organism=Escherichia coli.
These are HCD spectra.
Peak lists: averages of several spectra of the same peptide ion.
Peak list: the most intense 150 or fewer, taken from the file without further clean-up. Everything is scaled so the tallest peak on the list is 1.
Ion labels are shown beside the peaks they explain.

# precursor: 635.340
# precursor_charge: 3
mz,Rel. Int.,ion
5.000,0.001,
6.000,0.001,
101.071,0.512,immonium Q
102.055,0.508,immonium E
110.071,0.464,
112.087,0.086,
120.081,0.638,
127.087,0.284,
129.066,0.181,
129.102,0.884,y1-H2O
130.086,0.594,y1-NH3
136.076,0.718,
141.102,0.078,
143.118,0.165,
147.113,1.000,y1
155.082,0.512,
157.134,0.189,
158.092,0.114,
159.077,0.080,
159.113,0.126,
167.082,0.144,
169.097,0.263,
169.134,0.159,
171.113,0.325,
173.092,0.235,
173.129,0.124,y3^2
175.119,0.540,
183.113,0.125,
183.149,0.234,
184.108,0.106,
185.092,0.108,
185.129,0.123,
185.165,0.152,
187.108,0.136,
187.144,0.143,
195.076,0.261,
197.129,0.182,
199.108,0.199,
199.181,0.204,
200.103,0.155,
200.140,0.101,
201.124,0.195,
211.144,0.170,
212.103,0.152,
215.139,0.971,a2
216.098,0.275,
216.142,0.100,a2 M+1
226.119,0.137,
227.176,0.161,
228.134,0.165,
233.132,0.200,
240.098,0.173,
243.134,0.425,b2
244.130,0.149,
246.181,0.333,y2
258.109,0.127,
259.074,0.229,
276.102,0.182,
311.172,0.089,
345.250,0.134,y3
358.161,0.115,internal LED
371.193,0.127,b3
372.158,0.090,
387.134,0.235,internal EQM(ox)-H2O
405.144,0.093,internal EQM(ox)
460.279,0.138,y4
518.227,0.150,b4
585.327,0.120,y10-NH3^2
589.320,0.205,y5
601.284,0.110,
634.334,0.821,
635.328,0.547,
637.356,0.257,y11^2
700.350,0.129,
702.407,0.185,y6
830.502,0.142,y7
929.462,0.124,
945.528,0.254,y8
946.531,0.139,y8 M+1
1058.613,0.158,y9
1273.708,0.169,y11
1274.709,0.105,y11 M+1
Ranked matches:
  LEQM(ox)ISQIDKLEDVVK (confidence 0.99)
Modifications: oxidation on M4
Formula: C82H142N20O29S
Cleavages seen: 13 of 15
Organism: Escherichia coli
Residues whose order the peaks leave open: L1-E2, S6-Q7